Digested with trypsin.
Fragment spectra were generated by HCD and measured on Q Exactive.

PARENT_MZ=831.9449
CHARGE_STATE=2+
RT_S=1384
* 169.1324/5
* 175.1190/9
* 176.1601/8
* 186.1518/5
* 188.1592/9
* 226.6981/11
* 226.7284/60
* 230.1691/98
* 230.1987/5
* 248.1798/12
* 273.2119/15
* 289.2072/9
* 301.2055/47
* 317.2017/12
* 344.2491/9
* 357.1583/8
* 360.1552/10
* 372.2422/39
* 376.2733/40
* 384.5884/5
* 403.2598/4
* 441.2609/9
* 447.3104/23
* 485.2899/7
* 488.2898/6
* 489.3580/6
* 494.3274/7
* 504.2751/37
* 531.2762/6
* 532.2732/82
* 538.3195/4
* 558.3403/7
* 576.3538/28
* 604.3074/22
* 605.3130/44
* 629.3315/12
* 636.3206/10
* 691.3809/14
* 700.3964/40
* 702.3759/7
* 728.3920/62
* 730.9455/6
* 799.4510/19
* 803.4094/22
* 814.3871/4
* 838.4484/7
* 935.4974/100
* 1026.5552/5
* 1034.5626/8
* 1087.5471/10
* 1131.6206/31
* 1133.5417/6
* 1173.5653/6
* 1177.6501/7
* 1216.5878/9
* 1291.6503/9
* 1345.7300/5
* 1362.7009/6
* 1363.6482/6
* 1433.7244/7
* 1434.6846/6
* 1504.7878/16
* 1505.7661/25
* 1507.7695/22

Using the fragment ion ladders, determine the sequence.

The precursor is at m/z 831.9449, its charge is 2+, and its neutral mass is 1661.875 Da.

From the C-terminus, the y series, with water plus one proton (19.018) as its origin:
y1 376.2733: +357.2555 = K(+229.16)
y2 447.3104: +71.0371 = A
y3 576.3538: +129.0434 = E
y4 691.3809: +115.0271 = D
y5 838.4484: +147.0675 = F
y6 935.4974: +97.0490 = P
y7 1034.5626: +99.0652 = V
y8 1131.6206: +97.0580 = P
y9 1291.6503: +160.0297 = C(+57.02)
y10 1362.7009: +71.0506 = A
The whole peptide (MH+) lies 300.18 above the last y ion, matching A with the terminal +229.16

b fragments, read from the N-terminus, starting with one proton (1.007):
b1 301.2055: +300.1982 = A with the terminal +229.16
b2 372.2422: +71.0367 = A
b3 532.2732: +160.0310 = C(+57.02)
b4 629.3315: +97.0583 = P
b5 728.3920: +99.0605 = V
b(n) 1087.5471: +359.1551 = a gap, left open
b(n) 1216.5878: +129.0407 = E
Final b -> MH+ less water: 428.28 = possibly A + K(+229.16) (order not shown)

[+229.1629]-AAC[+57.0215]PVPFDEAK[+229.1629] is the matched peptide, and its calculated mass is 1661.885 Da.

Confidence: 99%
Assigned peaks: 376.2733 is y1; 447.3104 is y2; 576.3538 is y3; 691.3809 is y4; 838.4484 is y5; 935.4974 is y6; 1034.5626 is y7; 1131.6206 is y8; 1291.6503 is y9; 1362.7009 is y10; 301.2055 is b1; 372.2422 is b2; 532.2732 is b3; 629.3315 is b4; 728.3920 is b5; 1087.5471 is b8; 1216.5878 is b9; 558.3403 is y3-H2O; 273.2119 is a1; 344.2491 is a2; 504.2751 is a3; 700.3964 is a5; 357.1583 is internal-C[+57.0215]PV; 360.1552 is internal-PFD; 230.1691 is cleaved tag